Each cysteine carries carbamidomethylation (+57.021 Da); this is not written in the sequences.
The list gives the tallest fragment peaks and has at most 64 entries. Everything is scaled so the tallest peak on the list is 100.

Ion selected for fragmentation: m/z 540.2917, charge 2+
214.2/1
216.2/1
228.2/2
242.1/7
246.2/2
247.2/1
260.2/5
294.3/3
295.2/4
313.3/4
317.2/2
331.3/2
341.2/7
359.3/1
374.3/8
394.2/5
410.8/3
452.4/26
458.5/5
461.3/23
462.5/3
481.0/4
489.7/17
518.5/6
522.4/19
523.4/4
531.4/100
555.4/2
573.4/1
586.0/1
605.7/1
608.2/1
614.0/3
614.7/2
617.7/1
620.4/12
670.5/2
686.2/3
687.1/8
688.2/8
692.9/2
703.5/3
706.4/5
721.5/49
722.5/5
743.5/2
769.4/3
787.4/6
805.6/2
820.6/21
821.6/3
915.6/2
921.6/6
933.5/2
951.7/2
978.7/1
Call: TGTVTMDVKK
Confidence in the match: 99%
Share of listed intensity explained: 73%
Bonds covered: 7 of 9
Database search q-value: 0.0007
From protein: Large ribosomal subunit protein uL1 (rplA, A6QEJ0)
Taxon: Staphylococcus aureus
Measured neutral mass: 1078.569 Da
Ions assigned: b(3)-H2O = 242.1, b(3) = 260.2, b(4)-H2O = 341.2, y(3) = 374.3, y(7) 2+ = 410.8, y(8)-H2O 2+ = 452.4, y(8) 2+ = 461.3, y(9) 2+ = 489.7, p-H2O 2+ = 531.4, y(5) = 620.4, y(6)-H2O = 703.5, b(7) = 706.4, y(6) = 721.5, y(6) isotope = 722.5, b(8)-H2O = 787.4, y(7) = 820.6, y(7) isotope = 821.6, y(8) = 921.6, b(9) = 933.5

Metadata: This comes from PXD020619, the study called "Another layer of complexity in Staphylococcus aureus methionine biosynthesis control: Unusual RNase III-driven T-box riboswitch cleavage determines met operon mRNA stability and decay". The analysed material came from Staphylococcus aureus subsp. aureus str. Newman. Experimental condition: strain: Newman; material: cells; medium: chemically defined medium without methionine; treatment: methionine addition after methionine deprivation; dose: 10 mM methionine. Enzyme: trypsin. Fragment masses are of low resolution, good to about 0.5 m/z.